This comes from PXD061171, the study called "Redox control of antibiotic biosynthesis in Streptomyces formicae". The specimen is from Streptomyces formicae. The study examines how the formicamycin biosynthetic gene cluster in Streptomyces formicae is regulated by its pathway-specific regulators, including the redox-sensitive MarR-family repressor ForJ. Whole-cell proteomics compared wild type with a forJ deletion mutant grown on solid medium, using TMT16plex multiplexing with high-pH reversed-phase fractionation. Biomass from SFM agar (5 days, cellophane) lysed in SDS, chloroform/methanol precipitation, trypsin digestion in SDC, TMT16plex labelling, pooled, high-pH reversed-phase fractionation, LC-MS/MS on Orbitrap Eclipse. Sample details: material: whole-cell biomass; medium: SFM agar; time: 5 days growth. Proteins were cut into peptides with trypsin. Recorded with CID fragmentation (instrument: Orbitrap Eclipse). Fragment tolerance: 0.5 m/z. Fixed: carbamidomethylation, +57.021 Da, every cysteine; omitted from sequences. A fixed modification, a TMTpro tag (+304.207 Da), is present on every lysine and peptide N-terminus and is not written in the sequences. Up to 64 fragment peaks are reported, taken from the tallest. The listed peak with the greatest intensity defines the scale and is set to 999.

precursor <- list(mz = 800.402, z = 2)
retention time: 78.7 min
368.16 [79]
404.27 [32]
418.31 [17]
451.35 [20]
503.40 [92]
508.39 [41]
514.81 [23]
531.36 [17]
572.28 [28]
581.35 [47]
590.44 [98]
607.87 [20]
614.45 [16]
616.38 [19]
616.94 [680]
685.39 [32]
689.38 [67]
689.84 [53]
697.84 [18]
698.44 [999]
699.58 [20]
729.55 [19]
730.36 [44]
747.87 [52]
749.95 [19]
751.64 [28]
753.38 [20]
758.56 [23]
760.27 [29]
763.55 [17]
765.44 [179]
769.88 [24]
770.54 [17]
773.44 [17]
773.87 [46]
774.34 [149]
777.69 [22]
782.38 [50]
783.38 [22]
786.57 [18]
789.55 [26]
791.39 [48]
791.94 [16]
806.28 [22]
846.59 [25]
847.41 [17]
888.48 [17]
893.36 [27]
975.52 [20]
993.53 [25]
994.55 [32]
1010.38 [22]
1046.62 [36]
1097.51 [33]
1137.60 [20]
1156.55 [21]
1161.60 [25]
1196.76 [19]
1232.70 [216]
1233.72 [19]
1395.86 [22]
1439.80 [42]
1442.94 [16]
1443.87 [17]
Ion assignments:
- 368.16: y2
- 404.27: b1
- 503.40: b2
- 590.44: b3
- 774.34: b5
- 791.39: p-H2O(2+)
- 993.53: y9-NH3
- 1010.38: y9
- 1046.62: b8
- 1097.51: y10
- 1161.60: b9
- 1232.70: b10
- 1233.72: b10 iso1
- 1395.86: b11
Peptide call: VVSPSNSADAYW [99%]
Monoisotopic mass: 1598.7901 Da
Matched intensity: 22%
Bond coverage: 8 of 11
Protein: Pyruvate dehydrogenase E1 component beta subunit (KY5_4134, A0A291QC07)
Location: 147-158
Protein's organism: Streptomyces formicae
Residues the ladder does not order: P4-S5, N6-A8